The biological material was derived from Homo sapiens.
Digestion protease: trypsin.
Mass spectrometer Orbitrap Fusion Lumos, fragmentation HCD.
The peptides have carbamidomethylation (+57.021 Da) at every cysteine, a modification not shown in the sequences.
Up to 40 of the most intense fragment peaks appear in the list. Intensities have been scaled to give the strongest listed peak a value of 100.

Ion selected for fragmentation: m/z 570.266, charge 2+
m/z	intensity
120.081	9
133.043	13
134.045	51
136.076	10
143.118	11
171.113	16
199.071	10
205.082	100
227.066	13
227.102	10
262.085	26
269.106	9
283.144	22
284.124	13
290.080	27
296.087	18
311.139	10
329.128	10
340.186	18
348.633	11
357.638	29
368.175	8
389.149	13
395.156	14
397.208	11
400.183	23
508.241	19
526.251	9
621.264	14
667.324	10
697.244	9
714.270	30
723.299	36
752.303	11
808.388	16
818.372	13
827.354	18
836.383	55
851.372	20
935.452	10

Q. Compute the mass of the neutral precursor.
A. 1138.517 Da = 2 × (m/z − 1.00728).

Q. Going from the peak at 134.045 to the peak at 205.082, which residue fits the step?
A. With a residue mass of 71.037, alanine (A) matches the gap of 71.037.

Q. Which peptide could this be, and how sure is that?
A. FYEGPELVAD
How sure: near certain

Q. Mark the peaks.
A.
mz,ion
134.045,y(1)
205.082,y(2)
311.139,b(2)
723.299,b(6)
836.383,b(7)
935.452,b(8)
818.372,b(7)-H2O
283.144,a(2)
808.388,a(7)
143.118,VA-CO internal
171.113,VA internal
227.102,PE internal
284.124,EGP internal
340.186,PEL internal
397.208,GPEL internal
120.081,F immonium
136.076,Y immonium

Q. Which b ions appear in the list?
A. b2, b6, b7 and b8.

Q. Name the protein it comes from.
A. Cartilage oligomeric matrix protein (COMP, P49747), residues 699 to 708.

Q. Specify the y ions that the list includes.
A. y1 and y2.

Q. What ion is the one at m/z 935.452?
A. m/z: 935.452 | Ion: b(8) | Description: the first 8 residues (FYEGPELV), charge 1+